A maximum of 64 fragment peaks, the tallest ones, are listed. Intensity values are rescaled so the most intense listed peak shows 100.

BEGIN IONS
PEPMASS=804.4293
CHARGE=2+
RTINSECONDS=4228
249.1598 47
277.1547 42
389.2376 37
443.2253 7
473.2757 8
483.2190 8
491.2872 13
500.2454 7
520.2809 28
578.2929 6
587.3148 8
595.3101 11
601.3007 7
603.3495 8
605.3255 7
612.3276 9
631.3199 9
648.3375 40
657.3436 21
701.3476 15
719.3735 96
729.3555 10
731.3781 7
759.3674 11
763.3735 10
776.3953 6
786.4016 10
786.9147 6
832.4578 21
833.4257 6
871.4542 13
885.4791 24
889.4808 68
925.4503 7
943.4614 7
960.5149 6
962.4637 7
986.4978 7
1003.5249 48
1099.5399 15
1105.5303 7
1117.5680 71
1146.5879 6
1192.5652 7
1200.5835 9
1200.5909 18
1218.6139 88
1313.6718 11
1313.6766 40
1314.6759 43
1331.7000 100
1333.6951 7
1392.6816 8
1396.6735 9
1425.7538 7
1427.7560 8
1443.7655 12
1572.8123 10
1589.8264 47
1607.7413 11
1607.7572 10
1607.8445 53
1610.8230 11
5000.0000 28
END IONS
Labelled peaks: y3 +LEK 389.2376, y4 +M 520.2809, y5 +Q 648.3375, y7 +IA 832.4578, y9 +NG 1003.5249, y10 +N 1117.5680, y11 +T 1218.6139, y12 +L 1331.7000, b2 +YI 277.1547, b4 +LT 491.2872, b5 +N 605.3255, b6 +N 719.3735, b7 +G 776.3953, b8 +I 889.4808, b9 +A 960.5149, y9-NH3 986.4978, y11-NH3^2 601.3007, y12-H2O^2 657.3436, y13-NH3 1427.7560, b4-H2O 473.2757, b5-H2O 587.3148, b7-NH3 759.3674, a2 249.1598, prec 1607.8445, int LTNN 443.2253
Ranked matches:
  YILTNNGIAQMLEK, probability 0.99
Monoisotopic mass: 1606.8389 Da; Intensity explained: 63%; Cleavages seen: 10 of 13; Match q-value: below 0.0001; Order not shown by the fragments: Y1-I2, L12-K14

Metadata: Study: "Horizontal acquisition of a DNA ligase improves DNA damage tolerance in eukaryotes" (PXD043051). The sample was taken from Adineta vaga. Sample details: material: whole animal soluble protein extract. The proteins were cleaved with trypsin. Which instrument? timsTOF Pro.